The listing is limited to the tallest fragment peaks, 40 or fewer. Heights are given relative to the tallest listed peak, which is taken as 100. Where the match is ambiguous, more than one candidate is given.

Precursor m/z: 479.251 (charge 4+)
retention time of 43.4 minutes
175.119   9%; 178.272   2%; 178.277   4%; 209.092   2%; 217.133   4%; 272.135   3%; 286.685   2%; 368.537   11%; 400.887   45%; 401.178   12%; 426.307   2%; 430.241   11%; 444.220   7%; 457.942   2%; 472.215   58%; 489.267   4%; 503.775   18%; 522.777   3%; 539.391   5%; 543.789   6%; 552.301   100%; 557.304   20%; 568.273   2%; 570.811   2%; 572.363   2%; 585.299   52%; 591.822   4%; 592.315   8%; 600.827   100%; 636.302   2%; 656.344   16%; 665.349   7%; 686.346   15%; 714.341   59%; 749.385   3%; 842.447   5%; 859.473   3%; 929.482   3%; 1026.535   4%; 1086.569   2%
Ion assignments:
175.119 → y1
272.135 → b2
286.685 → y4(2+)
368.537 → y9(3+)
400.887 → y10(3+)
401.178 → b3
430.241 → y7(2+)
444.220 → a4
472.215 → b4
503.775 → y8(2+)
543.789 → y9-NH3(2+)
552.301 → y9(2+)
557.304 → a5
568.273 → b5-NH3
572.363 → y4
585.299 → b5
591.822 → y10-H2O(2+)
592.315 → y10-NH3(2+)
600.827 → y10(2+)
656.344 → y11-H2O(2+)
665.349 → y11(2+)
686.346 → a6
714.341 → b6
842.447 → y7-NH3
859.473 → y7
1086.569 → y9-NH3
Best match: RDEAIEPPFSAEQLRR
Assignment confidence: 99%
Mods: none; Elemental formula: C82H132N26O27; Protein match: DNA replication licensing factor MCM6 (MCM6, P53091); Residues: 738-753; Taxon: Saccharomyces cerevisiae; Precursor neutral mass: 1912.975 Da; Order taken from the database: R1-D2, S10-E12, Q13-R15

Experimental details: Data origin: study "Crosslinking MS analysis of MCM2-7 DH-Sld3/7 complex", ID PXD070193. The sample was obtained from Saccharomyces cerevisiae. Recorded for this sample: run type: fraction series; material: purified MCM2-7 double hexamer-Sld3/Sld7 protein complex; treatment: BS3 crosslinking; dose: 5 mM BS3; extract: tryptic peptides, size exclusion enriched crosslinked peptides; fraction: SEC fraction 10. Proteins were cut into peptides with trypsin. Acquisition was done on Orbitrap Fusion Lumos.